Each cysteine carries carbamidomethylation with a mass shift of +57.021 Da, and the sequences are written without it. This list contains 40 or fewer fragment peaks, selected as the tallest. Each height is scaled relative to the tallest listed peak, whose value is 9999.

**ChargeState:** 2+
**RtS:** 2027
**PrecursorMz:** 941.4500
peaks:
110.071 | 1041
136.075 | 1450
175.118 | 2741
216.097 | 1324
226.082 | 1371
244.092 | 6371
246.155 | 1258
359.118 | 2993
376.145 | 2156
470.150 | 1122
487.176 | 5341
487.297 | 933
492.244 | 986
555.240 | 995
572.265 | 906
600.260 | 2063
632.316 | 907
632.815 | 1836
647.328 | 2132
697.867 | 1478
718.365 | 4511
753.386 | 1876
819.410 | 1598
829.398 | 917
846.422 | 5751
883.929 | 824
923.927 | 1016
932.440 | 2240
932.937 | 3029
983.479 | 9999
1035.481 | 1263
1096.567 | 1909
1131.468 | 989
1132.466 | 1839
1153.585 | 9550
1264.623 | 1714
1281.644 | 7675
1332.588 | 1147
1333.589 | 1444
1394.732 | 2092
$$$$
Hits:
* NEDQIQGLHQACQLAR as its M+1 isotope | highly likely, 90%
Modifications: only the fixed ones
Theoretical neutral mass: 1879.8959 Da
Explained intensity: 88%
Organism: Homo sapiens
Peak identities:
110.071 → H immonium
175.118 → y1
216.097 → a2
226.082 → b2-H2O
244.092 → b2
246.155 → y2
359.118 → b3
470.150 → b4-NH3
487.176 → b4
487.297 → y4
492.244 → y8^2
572.265 → a5
600.260 → b5
632.815 → y11-NH3^2
647.328 → y5
697.867 → y12^2
718.365 → y6
753.386 → y13-NH3^2
819.410 → y14^2
829.398 → y7-NH3
846.422 → y7
883.929 → y15^2
932.440 → parent-NH3^2
932.937 → parent-NH3^2 isotope
983.479 → y8
1035.481 → b9
1096.567 → y9
1153.585 → y10
1264.623 → y11-NH3
1281.644 → y11
1394.732 → y12

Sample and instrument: The sample comes from Homo sapiens. Conditions of this sample: strain: HEK293; material: cells; extract: total proteome; method: SILAC labelling; fraction: 08. Digestion: trypsin. Precursors were fragmented using HCD.